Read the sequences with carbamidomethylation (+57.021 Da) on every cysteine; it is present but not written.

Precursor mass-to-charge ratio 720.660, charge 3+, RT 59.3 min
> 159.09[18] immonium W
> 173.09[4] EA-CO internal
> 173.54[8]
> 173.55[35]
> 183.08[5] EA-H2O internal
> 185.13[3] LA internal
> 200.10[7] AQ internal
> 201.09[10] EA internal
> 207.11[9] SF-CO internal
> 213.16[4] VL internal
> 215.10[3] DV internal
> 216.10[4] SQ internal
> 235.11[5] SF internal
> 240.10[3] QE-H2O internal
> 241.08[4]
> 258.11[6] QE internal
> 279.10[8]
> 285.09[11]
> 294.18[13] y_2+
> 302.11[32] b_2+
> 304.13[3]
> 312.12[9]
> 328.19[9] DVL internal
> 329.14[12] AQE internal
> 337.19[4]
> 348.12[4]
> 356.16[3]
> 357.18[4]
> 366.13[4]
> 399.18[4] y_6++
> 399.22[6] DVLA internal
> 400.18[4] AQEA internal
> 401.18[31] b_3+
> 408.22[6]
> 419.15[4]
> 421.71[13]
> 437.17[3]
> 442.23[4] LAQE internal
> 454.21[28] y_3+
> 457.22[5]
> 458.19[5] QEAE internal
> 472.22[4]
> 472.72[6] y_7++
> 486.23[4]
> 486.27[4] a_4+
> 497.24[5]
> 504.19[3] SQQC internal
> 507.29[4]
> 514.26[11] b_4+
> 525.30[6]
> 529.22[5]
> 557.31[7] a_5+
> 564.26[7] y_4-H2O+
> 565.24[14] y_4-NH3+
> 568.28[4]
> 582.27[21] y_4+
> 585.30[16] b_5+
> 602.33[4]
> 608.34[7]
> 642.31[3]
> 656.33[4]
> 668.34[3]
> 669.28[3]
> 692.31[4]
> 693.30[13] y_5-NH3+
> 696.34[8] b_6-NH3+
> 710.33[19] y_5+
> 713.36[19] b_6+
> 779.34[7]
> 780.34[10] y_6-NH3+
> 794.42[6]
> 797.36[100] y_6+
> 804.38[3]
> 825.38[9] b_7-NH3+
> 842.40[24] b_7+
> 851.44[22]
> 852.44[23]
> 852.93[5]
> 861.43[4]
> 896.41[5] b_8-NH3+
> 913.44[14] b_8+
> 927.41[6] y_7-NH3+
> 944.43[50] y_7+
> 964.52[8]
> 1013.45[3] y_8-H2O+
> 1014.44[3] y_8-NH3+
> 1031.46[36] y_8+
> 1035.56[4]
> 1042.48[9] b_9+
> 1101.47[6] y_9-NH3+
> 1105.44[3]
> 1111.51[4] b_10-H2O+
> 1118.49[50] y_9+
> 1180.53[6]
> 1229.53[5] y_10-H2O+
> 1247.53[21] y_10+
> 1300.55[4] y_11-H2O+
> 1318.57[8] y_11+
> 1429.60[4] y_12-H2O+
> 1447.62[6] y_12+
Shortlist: {"WDVLAQEAESSFSQQCFK": "99%"}
Mods: only the fixed ones
Intensity explained: 73%
Bond coverage: 15 of 17
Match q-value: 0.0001
Source protein: 2'-5'-oligoadenylate synthase 3 (Oas3, Q8VI93)
Position in protein: 311-328
Measured neutral mass: 2158.958 Da

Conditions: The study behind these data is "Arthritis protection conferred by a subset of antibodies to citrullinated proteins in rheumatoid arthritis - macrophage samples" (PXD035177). The sample was obtained from Mus musculus. The sample: material: macrophage protein extract; treatment: LPS stimulation overnight; dose: 500 ng/ml LPS; extract: immunoprecipitation with biotinylated monoclonal antibody. Digest: trypsin. Spectra from Orbitrap Fusion Lumos, fragmentation method HCD.